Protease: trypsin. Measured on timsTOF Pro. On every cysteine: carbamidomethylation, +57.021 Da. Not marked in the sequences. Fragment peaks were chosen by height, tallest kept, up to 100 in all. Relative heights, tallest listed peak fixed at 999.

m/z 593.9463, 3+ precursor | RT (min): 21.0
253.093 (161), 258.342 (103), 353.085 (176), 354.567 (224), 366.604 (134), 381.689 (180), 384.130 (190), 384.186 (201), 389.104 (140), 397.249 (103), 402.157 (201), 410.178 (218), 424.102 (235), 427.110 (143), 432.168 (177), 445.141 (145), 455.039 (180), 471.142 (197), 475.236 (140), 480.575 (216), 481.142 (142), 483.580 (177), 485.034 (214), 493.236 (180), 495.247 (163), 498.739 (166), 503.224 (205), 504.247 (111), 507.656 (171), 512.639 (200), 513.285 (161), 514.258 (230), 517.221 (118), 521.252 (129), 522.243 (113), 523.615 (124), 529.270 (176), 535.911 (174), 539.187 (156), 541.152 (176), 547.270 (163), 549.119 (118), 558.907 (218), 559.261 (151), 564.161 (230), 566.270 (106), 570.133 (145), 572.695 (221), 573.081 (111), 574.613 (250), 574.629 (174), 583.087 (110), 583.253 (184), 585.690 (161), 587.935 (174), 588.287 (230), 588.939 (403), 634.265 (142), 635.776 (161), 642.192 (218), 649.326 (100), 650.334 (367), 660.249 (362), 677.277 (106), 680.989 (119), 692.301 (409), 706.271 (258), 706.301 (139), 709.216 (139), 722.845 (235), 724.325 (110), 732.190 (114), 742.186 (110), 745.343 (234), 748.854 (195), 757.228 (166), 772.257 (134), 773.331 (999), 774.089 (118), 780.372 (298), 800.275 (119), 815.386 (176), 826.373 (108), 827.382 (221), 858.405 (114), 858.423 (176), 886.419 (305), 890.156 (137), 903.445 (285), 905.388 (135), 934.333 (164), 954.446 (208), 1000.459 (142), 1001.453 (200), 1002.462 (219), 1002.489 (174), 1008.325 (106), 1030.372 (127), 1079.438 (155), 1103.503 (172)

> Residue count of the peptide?
Peptide length = 15 residues.

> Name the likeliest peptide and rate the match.
DTDRDGIINMHDLHK (0.99)

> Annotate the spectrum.
b7 773.331; b12²⁺ 692.301; b6 660.249; b8 886.419; y6 780.372; a7 745.343; precursor-NH3³⁺ 588.287; b13²⁺ 748.854; y6-H2O²⁺ 381.689; y12³⁺ 483.580; a8 858.423; precursor-H2O³⁺ 587.935; y4-NH3 495.247; b9 1000.459; y8²⁺ 504.247; y3 397.249; y5 649.326